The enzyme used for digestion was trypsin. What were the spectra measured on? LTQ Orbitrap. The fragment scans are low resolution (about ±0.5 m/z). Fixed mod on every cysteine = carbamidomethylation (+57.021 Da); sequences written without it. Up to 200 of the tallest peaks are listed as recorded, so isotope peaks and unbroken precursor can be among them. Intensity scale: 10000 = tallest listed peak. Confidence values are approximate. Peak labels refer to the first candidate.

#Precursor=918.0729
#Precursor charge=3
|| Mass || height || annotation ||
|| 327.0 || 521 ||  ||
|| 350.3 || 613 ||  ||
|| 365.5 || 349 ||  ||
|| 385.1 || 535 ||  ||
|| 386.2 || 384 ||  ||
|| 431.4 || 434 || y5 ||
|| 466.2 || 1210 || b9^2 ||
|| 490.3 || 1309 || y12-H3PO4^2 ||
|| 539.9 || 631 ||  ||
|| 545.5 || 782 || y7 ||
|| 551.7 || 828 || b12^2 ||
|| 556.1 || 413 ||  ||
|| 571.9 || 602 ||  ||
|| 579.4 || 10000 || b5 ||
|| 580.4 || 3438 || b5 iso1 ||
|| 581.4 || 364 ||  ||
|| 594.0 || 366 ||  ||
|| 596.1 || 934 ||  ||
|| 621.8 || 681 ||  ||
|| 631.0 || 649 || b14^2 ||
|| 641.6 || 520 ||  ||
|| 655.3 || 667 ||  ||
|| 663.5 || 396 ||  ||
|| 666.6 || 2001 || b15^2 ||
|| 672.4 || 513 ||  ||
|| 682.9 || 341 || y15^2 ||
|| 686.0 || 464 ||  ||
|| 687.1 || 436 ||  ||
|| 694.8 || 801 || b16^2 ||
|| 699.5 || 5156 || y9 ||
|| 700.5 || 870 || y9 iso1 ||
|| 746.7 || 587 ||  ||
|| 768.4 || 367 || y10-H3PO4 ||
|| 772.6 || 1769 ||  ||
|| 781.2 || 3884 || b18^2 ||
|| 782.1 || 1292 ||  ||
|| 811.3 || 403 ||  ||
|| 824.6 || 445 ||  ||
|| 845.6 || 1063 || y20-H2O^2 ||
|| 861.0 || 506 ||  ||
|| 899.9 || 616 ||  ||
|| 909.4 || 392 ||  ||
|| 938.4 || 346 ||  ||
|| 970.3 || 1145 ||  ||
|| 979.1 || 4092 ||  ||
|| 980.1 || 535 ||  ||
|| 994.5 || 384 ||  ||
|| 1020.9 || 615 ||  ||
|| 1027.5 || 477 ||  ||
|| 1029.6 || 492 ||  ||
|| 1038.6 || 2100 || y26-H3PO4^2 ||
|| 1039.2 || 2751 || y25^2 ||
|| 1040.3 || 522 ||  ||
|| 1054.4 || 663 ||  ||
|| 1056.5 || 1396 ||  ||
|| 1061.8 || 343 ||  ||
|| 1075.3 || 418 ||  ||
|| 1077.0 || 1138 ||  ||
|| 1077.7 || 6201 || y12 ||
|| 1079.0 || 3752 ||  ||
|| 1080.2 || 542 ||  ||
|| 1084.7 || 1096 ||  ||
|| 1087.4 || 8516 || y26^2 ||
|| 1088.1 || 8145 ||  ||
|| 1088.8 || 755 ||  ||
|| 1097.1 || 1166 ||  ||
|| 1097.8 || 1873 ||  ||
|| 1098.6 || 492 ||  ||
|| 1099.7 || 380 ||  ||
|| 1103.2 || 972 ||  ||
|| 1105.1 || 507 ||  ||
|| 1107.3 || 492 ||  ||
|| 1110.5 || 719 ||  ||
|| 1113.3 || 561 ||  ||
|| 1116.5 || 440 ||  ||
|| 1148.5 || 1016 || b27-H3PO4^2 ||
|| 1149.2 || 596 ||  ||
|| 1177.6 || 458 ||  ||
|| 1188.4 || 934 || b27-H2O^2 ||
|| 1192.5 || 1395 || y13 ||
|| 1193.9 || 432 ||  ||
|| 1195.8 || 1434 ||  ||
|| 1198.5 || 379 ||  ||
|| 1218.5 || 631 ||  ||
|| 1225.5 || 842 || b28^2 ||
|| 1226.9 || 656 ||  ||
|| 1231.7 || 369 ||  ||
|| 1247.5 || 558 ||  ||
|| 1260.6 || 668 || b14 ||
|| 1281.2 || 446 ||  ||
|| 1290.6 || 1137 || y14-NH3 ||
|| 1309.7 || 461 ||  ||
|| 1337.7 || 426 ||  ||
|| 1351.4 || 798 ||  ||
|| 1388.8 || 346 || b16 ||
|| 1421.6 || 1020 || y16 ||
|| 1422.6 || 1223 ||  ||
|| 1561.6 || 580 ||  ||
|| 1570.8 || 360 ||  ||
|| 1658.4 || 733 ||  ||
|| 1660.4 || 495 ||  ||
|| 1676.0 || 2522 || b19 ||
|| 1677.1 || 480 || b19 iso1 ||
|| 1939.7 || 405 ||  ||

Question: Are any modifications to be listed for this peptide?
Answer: Yes: phosphorylation on S22.

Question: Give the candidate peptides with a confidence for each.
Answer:
#1 IPRPDPPASGGGSAAGGDDPNS(ph)PGGGAGGAR (0.99)

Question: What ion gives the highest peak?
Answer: The signal at m/z 579.4 is annotated b5: the first 5 residues (IPRPD), charge 1+.

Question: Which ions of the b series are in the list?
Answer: b5, b9, b12, b14, b15, b16, b18, b19 and b28.

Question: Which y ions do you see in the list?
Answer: y5, y7, y9, y12, y13, y15, y16, y25 and y26.

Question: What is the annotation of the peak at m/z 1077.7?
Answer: The peak at m/z 1077.7 belongs to y12, i.e. the last 12 residues (PNSPGGGAGGAR), charge 1+.